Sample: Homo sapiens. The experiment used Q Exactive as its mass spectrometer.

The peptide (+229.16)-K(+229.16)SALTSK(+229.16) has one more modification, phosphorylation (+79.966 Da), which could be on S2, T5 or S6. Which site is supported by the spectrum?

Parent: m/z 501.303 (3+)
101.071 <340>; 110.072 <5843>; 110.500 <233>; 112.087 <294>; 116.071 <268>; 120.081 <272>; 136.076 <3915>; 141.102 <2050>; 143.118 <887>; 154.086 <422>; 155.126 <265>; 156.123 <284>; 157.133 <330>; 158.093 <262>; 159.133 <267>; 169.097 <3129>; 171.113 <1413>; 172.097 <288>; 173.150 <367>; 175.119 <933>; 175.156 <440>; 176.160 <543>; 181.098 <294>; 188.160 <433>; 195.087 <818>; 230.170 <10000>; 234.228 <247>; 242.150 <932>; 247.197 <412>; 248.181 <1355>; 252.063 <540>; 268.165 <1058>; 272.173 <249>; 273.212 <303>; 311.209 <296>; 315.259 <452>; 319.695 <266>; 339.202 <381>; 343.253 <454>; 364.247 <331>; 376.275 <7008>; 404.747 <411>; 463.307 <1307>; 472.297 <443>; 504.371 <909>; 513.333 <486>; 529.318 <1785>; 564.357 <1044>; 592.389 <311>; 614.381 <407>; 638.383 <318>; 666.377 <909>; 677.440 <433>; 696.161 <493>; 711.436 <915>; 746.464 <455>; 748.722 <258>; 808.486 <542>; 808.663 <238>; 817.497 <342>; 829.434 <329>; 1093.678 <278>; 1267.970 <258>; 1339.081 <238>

Position of the modification: S2. Written out: (+229.16)-K(+229.16)S(+79.97)ALTSK(+229.16). y3+ at 564.357 and y4+ at 677.440 will fit S2 but will not fit T5. The observation of y2+ at 463.307, y3+ at 564.357 and y4+ at 677.440 is consistent with S2 and inconsistent with S6.

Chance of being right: 98%
Annotation: 230.170 whole tag, 364.247 b3-H3PO4++, 376.275 y1+, 463.307 y2+, 564.357 y3+, 677.440 y4+, 817.497 y6-H3PO4+